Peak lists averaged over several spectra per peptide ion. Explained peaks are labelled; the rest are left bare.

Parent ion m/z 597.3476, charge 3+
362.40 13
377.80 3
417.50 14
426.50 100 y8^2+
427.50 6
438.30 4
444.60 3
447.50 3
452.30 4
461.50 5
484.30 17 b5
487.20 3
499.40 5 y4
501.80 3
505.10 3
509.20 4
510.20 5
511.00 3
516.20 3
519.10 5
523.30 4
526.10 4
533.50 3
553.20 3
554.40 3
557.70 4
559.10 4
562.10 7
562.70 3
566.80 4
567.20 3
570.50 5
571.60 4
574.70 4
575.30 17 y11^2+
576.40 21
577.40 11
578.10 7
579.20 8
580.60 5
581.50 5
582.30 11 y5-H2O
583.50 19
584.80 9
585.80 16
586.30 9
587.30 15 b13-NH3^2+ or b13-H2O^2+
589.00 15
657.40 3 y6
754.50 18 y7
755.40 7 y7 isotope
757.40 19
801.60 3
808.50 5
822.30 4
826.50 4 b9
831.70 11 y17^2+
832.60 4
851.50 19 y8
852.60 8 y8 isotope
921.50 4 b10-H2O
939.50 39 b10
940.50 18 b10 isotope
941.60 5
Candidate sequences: {"KGQGLTGPSLPPGTPVRK": 0.99}
Modifications: none
Organism: Rattus norvegicus

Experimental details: Organism of origin: Rattus norvegicus. Spectra were acquired by CID fragmentation. Fragment m/z values are accurate only to about 0.5.